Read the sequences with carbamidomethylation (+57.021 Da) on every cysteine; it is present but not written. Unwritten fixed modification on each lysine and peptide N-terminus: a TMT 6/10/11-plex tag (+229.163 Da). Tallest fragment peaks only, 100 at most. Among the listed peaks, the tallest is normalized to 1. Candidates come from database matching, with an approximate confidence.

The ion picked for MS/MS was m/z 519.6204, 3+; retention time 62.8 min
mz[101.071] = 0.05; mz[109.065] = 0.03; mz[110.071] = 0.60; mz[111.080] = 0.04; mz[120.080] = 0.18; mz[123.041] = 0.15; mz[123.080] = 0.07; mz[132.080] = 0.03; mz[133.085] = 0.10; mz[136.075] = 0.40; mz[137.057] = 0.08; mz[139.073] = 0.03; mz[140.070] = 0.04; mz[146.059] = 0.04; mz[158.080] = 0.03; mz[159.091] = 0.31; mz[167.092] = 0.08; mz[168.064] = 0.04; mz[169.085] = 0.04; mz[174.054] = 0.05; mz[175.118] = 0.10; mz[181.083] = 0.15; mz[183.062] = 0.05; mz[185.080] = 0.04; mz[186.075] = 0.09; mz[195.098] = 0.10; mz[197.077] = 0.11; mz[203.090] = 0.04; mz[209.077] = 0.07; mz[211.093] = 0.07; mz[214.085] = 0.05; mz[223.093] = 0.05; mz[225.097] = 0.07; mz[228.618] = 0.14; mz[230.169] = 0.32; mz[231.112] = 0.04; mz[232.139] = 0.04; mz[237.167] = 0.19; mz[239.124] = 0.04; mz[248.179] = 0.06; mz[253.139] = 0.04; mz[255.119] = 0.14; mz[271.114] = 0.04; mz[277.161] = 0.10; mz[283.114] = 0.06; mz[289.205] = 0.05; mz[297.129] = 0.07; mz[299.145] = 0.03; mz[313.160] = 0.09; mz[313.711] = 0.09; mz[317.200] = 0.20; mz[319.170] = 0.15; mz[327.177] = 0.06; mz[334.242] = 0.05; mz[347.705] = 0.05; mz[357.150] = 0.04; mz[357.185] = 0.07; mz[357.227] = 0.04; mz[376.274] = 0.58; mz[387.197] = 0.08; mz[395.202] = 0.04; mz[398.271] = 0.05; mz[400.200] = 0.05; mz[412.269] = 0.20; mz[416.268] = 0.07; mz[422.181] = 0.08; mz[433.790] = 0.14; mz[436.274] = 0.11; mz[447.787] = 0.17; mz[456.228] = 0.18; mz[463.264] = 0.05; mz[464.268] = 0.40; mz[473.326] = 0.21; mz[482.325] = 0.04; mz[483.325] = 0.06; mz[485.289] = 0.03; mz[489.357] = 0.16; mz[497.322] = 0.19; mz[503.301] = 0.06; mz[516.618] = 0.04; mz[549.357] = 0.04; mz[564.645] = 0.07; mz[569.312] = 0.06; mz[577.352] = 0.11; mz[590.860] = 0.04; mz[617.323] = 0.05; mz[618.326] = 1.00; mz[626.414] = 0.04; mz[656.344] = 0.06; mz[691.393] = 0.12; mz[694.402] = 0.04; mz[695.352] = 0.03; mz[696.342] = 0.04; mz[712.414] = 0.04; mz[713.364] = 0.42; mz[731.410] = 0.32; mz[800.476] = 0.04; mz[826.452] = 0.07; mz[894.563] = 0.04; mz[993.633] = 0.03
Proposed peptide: SVSDLIGSLHSGR 99%
Modifications: only the fixed ones; Chemical formula: C63[13C]4H114N19[15N]O22; Cleavages seen: 12 of 12; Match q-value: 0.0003; Taxon: Mus musculus; Order not shown by the fragments: none
Interpreted peaks: y1 175.118; y2 232.139; y3 319.170; y4 456.228; y4 2+ 228.618; y5 569.312; y6 656.344; y7 713.364; y7 2+ 357.185; y8 826.452; b1 317.200; b2 416.268; b3 503.301; b4 618.326; b5 731.410; y7-H2O 695.352; y7-NH3 696.342; b3-H2O 485.289; a1 289.205; internal-GSLH 395.202; immonium H 110.071; intact tag 230.169

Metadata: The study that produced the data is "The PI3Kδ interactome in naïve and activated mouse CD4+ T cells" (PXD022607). Species of origin: Mus musculus. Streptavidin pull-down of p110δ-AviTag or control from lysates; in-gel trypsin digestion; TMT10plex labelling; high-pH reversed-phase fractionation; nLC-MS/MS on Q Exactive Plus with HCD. Conditions of this sample: material: CD4+ T cell blasts; extract: streptavidin affinity purification; mixed: p110δ-AviTag vs control pull-down, unstimulated vs TCR-stimulated. Cleavage enzyme: trypsin. The fragmentation method was HCD, and the measurements were made on Q Exactive Plus.